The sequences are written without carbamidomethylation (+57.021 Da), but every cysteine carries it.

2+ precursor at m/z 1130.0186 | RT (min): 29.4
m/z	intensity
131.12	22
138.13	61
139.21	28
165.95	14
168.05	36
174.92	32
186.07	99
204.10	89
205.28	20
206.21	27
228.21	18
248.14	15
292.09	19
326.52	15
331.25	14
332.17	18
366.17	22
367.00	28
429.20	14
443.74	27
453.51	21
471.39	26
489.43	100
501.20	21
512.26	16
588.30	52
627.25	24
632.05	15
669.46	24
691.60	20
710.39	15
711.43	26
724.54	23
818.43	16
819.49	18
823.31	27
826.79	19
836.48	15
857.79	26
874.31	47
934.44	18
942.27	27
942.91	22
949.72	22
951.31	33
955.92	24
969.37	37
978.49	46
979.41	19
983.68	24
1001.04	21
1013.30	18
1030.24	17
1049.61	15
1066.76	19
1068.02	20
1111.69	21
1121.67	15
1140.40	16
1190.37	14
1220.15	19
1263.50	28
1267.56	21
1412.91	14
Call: LNMHMNVQNGKWDSDPSGTK
Est. probability: 0.90
Close rivals: none in contention
Modified residues: none
Monoisotopic mass: 2258.0208 Da
Precursor error: +0.8 ppm
Explained intensity: 16%
Backbone bonds with an ion: 6 of 19
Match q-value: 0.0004
Neutral mass: 2258.023 Da
Residues whose order the peaks leave open: L1-N2, M3-M5, N6-V7, Q8-K11, W12-D15, P16-G18, T19-K20
Interpreted peaks:
mz,ion
489.43,y5
951.31,y17^2+ or b8-NH3
823.31,b7-NH3
627.25,b5
1267.56,b11
228.21,b2
710.39,y13^2+
248.14,y2
331.25,a3

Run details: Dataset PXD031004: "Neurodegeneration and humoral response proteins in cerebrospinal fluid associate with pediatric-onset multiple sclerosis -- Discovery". Derived from Homo sapiens. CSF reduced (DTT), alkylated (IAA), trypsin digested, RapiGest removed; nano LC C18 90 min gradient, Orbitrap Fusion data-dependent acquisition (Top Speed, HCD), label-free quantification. Experimental condition: material: cerebrospinal fluid; time: first demyelinating attack. Digestion was done with trypsin. Note that the instrument was Orbitrap Fusion. Fragment tolerance: 0.5 m/z.